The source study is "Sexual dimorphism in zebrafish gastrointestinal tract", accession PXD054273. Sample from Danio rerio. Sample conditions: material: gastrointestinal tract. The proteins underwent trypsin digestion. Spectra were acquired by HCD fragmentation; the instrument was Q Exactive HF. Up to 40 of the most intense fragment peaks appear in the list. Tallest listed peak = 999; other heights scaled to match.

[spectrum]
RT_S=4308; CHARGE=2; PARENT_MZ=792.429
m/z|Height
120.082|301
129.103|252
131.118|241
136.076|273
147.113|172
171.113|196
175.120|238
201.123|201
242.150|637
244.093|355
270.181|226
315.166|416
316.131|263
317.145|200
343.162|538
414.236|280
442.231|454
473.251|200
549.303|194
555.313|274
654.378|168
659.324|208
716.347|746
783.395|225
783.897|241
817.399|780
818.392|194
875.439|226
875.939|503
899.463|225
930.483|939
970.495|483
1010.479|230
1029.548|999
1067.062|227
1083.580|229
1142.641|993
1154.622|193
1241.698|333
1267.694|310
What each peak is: y10 at 1029.548; y11 at 1142.641; y9 at 930.483; y8 at 817.399; y7 at 716.347; b4 at 343.162; b5 at 442.231; a4 at 315.166; b3 at 244.093; y12 at 1241.698; b12 at 1267.694; a5 at 414.236; b6 at 555.313; y6 at 659.324; y4 at 317.145; y5 at 473.251; b7 at 654.378
Call: AGDVVIVLTGWRPGSG
Match confidence: confident
Modified residues: none | Molecular formula: C71H114N20O21 | Calculated monoisotopic mass: 1582.8467 Da | Intensity explained: 57% | Bonds covered: 10 of 15 | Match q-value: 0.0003 | Source protein: Pyruvate kinase PKM isoform X1 (pkma, A0AC58HSQ6) | Organism: Danio rerio | Peptide ends: one end was not made by the enzyme | Order not shown by the fragments: A1-D3, P13-G16